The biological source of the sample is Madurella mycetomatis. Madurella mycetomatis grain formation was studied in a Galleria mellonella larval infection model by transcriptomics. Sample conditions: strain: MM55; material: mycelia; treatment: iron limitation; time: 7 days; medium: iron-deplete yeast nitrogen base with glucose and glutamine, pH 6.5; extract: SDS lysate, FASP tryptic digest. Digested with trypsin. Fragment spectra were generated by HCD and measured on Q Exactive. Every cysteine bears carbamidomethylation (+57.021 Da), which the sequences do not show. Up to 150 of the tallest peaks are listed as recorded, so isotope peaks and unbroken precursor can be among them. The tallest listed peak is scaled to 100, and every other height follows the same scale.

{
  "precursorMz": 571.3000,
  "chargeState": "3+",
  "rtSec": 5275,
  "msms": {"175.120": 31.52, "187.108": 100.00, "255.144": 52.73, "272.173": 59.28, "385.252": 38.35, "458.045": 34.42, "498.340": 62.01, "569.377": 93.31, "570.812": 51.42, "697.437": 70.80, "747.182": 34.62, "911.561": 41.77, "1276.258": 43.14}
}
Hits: {"DVDDNLETIQALLPR": "99%"}
Mods: none; Theoretical neutral mass: 1710.8788 Da; Error: -0.4 ppm; Share of listed intensity explained: 77%; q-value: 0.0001; Protein match: mRNA transport regulator MTR10 (MMYC01_201537, A0A175WEN9); Residues: 350-364; Precursor neutral mass: 1710.878 Da
Assignments: 175.120: y1, 272.173: y2, 385.252: y3, 498.340: y4, 569.377: y5, 697.437: y6, 911.561: y8, 255.144: y2-NH3, 187.108: a2